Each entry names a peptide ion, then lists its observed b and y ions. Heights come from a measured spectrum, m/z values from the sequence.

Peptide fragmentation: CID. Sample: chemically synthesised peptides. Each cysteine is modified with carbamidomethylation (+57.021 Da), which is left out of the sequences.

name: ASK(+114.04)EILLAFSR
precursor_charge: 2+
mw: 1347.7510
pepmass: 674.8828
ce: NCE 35
peaks:
  262.151: 16  # y2
  353.716: 2  # y6 2+
  401.214: 16  # b3
  409.219: 60  # y3
  410.258: 8  # y7 2+
  474.779: 1  # y8 2+
  480.257: 100  # y4
  530.257: 17  # b4
  544.311: 2  # b9 2+
  593.341: 64  # y5
  595.848: 79  # y9 2+
  639.364: 21  # y10 2+
  643.341: 35  # b5
  706.425: 78  # y6
  756.425: 37  # b6
  819.509: 48  # y7
  869.509: 56  # b7
  940.546: 42  # b8
  948.551: 55  # y8
  1087.615: 20  # b9
  1174.647: 6  # b10

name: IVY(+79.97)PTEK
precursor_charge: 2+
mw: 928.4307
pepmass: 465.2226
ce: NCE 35
peaks:
  213.160: 17  # b2
  408.681: 18  # y6 2+
  456.189: 40  # b3
  474.256: 18  # y4
  717.286: 100  # y5
  783.332: 3  # b6
  816.354: 18  # y6

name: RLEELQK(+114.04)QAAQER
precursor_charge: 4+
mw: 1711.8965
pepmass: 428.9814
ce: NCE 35
peaks:
  175.119: 9  # y1
  200.121: 1  # b3 2+
  216.614: 4  # y3 2+
  252.132: 5  # y4 2+
  264.642: 2  # b4 2+
  270.192: 3  # b2
  287.651: 4  # y5 2+
  304.162: 14  # y2
  315.502: 2  # y7 3+
  321.184: 19  # b5 2+
  337.858: 3  # b7 3+
  351.680: 6  # y6 2+
  358.188: 13  # y8 3+
  380.544: 19  # b8 3+
  385.214: 19  # b6 2+
  395.883: 15  # y9 3+
  399.235: 10  # b3
  404.223: 38  # b9 3+
  432.220: 2  # y3
  470.588: 5  # b11 3+
  472.749: 48  # y7 2+
  481.911: 1  # y11 3+
  503.257: 13  # y4
  506.283: 10  # b7 2+
  513.602: 6  # b12 3+
  519.606: 9  # y12 3+
  528.278: 100  # b4
  536.778: 54  # y8 2+
  570.312: 21  # b8 2+
  574.294: 13  # y5
  593.320: 8  # y9 2+
  605.831: 66  # b9 2+
  641.362: 29  # b5
  769.420: 6  # b6
  769.900: 2  # b12 2+